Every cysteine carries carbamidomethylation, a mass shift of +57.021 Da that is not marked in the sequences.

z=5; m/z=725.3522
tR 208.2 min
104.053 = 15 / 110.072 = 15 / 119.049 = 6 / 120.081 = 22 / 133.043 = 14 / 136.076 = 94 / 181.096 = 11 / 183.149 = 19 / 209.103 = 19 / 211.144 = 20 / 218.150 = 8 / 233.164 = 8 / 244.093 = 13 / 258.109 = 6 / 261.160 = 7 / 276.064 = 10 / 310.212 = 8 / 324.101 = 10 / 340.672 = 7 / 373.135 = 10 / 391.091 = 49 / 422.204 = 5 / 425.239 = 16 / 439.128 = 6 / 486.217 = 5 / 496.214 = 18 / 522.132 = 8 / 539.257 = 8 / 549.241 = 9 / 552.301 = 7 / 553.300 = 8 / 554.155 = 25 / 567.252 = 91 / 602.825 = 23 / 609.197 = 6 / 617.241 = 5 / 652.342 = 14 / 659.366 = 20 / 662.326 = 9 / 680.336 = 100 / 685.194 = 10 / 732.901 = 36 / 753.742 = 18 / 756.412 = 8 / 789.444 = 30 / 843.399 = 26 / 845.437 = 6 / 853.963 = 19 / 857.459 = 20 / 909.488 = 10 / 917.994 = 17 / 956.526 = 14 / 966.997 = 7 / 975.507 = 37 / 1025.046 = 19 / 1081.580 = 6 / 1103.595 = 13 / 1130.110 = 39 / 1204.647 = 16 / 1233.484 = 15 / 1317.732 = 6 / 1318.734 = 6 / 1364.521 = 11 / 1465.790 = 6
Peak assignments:
mz,ion
218.150,y2 +AK
756.412,y7
857.459,y8 +T
956.526,y9 +V
1103.595,y10 +F
552.301,y10 2+
1204.647,y11 +T
602.825,y11 2+
1317.732,y12 +L
659.366,y12 2+
732.901,y13 2+ +F
789.444,y14 2+ +L
853.963,y15 2+ +E
917.994,y16 2+ +Q
975.507,y17 2+ +D
1025.046,y18 2+ +V
1081.580,y19 2+ +L
1130.110,y20 2+ +P
753.742,y20 3+
209.103,b2 +HA
496.214,b5 +TGE
567.252,b6 +A
680.336,b7 +I
340.672,b7 2+
843.399,b8 +Y
422.204,b8 2+
1233.484,b11 +CDD
617.241,b11 2+
1364.521,b12 +M
909.488,y16-NH3 2+
966.997,y17-NH3 2+
549.241,b6-H2O
662.326,b7-H2O
539.257,a6
652.342,a7
183.149,int PL-CO
211.144,int PL
233.164,int LF-CO
244.093,int DQ
258.109,int QE
261.160,int LF
276.064,int CD
310.212,int PLV
324.101,int YC
373.135,int DQE
391.091,int CDD
425.239,int PLVD
439.128,int YCD
486.217,int DQEL
522.132,int CDDM
553.300,int PLVDQ
554.155,int YCDD
104.053,immonium M
110.072,immonium H
120.081,immonium F
133.043,immonium C(cam)
136.076,immonium Y
1318.734,y12 isotope
Peptide call: HATGEAIYCDDMPLVDQELFLTFVTSSRAHAK
Confidence in the match: very strong
Monoisotopic mass: 3621.7232 Da; Error: +0.4 ppm; Matched intensity: 96%; Cleavages seen: 21 of 31; Precursor neutral mass: 3621.725 Da

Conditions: Material from Homo sapiens was analysed. Sample details: method: Q Exactive, LC-MS/MS. Peptides were produced with trypsin as the protease. Ion dissociation was performed by HCD.